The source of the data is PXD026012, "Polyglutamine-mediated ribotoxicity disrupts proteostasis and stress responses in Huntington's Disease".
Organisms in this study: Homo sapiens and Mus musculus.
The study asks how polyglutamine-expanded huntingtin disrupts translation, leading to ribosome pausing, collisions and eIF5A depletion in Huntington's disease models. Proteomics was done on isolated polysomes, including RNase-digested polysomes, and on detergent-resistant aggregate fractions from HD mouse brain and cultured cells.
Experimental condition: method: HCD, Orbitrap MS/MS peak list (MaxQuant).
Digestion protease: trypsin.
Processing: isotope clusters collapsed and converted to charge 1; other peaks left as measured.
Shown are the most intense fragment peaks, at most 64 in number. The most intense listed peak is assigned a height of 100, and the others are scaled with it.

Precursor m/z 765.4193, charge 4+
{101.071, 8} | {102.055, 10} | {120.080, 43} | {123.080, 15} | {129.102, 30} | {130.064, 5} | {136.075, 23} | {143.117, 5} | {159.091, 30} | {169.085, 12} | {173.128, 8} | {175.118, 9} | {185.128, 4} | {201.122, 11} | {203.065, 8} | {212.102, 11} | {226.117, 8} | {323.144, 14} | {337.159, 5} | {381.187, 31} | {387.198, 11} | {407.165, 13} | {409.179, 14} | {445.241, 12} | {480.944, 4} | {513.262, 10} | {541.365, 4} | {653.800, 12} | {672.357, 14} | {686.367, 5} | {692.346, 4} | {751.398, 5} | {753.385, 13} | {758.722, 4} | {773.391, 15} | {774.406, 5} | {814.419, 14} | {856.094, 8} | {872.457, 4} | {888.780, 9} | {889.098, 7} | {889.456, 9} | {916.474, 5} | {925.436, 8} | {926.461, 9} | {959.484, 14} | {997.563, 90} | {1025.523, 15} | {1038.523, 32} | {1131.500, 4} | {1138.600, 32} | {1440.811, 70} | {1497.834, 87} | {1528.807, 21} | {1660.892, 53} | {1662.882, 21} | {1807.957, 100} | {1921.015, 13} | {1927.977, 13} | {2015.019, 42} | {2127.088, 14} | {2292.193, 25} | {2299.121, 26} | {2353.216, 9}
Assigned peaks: 102.055 is immonium E, 120.080 is immonium F, 136.075 is immonium Y, 175.118 is y1, 480.944 is y15+++, 513.262 is b10++, 814.419 is b8, 1025.523 is b10, 1138.600 is b11, 1440.811 is y15, 1497.834 is y16, 1660.892 is y17, 1807.957 is y18, 1921.015 is y19
Assignment: KSLEGADLPNLLFYGPPGTGKTSTILAAAR
ID confidence: 90%
Modified residues: none
Molecular formula: C138H224N36O42
Matched intensity: 41%
Backbone bonds with an ion: 8 of 29
Measured neutral mass: 3057.648 Da